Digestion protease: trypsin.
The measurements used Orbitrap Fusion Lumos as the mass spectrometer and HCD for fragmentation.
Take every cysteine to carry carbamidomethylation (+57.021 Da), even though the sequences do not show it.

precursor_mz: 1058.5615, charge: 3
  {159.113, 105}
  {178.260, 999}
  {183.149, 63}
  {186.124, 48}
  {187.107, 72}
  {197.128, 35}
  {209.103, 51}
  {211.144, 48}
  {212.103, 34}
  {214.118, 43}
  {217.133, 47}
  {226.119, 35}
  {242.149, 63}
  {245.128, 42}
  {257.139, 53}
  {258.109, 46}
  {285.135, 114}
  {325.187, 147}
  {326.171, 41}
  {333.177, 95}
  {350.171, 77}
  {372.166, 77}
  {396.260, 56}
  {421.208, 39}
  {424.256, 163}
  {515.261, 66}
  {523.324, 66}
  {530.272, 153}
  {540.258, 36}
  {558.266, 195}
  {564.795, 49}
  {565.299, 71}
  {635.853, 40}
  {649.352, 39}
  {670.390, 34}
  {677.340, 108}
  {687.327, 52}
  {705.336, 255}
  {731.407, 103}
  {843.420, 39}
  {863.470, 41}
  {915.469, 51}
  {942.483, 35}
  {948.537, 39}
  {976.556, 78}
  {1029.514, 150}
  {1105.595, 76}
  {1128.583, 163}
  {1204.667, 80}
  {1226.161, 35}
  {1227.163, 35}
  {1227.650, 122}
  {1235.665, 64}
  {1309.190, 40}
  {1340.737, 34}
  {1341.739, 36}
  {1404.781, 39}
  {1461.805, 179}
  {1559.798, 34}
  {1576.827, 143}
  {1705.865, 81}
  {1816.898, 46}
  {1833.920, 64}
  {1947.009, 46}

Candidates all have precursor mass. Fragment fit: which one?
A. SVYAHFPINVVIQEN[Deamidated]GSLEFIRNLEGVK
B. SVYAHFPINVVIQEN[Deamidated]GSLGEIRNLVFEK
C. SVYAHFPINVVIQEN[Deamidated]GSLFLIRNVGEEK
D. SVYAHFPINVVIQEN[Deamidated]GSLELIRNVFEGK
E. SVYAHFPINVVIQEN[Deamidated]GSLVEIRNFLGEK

E. b and y ion matches: 20 for A, 20 for B, 20 for C, 21 for D and 24 for E.

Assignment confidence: high
Annotation: 333.177 = y3; 863.470 = y7; 976.556 = y8; 1105.595 = y9; 1204.667 = y10; 1404.781 = y12; 1461.805 = y13; 731.407 = y13(2+); 1576.827 = y14; 1705.865 = y15; 1833.920 = y16; 1947.009 = y17; 187.107 = b2; 350.171 = b3; 421.208 = b4; 558.266 = b5; 705.336 = b6; 915.469 = b8; 1029.514 = b9; 515.261 = b9(2+); 1128.583 = b10; 564.795 = b10(2+); 1227.650 = b11; 1340.737 = b12; 1559.798 = y14-17; 1816.898 = y16-17; 1226.161 = y22-18(2+); 540.258 = b5-18; 687.327 = b6-18; 159.113 = a2; 530.272 = a5; 677.340 = a6; 183.149 = PI-28 internal; 186.124 = NV-28 internal; 209.103 = AH internal; 211.144 = PI internal; 214.118 = NV internal; 217.133 = FP-28 internal; 242.149 = IQ internal; 245.128 = FP internal; 257.139 = HF-28 internal; 258.109 = QE internal; 285.135 = HF internal; 325.187 = PIN internal; 372.166 = YAH internal; 424.256 = PINV internal; 523.324 = PINVV internal; 1341.739 = b12+i